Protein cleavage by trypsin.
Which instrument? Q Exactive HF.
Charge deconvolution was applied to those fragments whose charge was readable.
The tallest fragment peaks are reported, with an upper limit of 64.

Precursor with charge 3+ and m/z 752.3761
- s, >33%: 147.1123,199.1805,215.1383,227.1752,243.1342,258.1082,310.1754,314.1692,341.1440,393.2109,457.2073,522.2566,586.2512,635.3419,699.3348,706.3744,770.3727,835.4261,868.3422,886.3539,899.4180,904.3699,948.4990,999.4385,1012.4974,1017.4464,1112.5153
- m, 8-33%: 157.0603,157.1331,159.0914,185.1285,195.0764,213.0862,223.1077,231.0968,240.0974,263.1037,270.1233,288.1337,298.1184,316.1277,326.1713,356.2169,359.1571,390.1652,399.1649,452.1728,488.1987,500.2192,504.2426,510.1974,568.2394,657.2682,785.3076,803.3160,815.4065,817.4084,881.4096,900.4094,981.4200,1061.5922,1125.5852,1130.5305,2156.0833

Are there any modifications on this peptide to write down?
Affirmative: oxidation on M16.

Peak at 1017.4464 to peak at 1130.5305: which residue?
Measured gap 113.0841 versus residue mass 113.0841: a match to leucine or isoleucine (L/I).

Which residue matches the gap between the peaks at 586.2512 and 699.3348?
Gap: 113.0836 | Match: leucine or isoleucine (L/I) | Residue mass: 113.0841

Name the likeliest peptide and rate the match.
- EWTEQETLLLLEALEM[Oxidation]YK	confident

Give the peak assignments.
ion	m/z
y1+	147.1123
int. AL-CO	157.1331
W immonium	159.0914
int. AL	185.1285
int. LL-CO	199.1805
int. TE-H2O	213.0862
int. TL	215.1383
int. LL	227.1752
int. TE	231.0968
int. EQ-H2O	240.0974
int. LE	243.1342
int. EQ	258.1082
a2+	288.1337
b2-H2O+	298.1184
y2+	310.1754
int. LEA	314.1692
b2+	316.1277
int. TEQ-H2O	341.1440
int. LLE	356.2169
int. TEQ	359.1571
int. LEM[Oxidation]	390.1652
y3-CH4SO+	393.2109
b3-H2O+	399.1649
y3+	457.2073
int. TEQE	488.1987
y4-CH4SO+	522.2566
y4-H2O+	568.2394
y4+	586.2512
y5+	699.3348
y6-CH4SO+	706.3744
y6+	770.3727
b6-H2O+	785.3076
b6+	803.3160
y7-H2O+	881.4096
b7-H2O+	886.3539
y7+	899.4180
b7+	904.3699
y8-CH4SO+	948.4990
b8-H2O+	999.4385
y8+	1012.4974
b8+	1017.4464
b9-H2O+	1112.5153
y9+	1125.5852
b9+	1130.5305

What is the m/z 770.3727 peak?
That's y6+ at m/z 770.3727, in other words the last 6 residues (ALEMYK), charge 1+.

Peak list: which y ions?
y1, y2, y3, y4, y5, y6, y7, y8 and y9.

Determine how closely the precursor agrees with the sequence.
The computed m/z is 752.3766; the error is therefore -0.6 ppm.

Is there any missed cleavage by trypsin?
Missed sites: 0.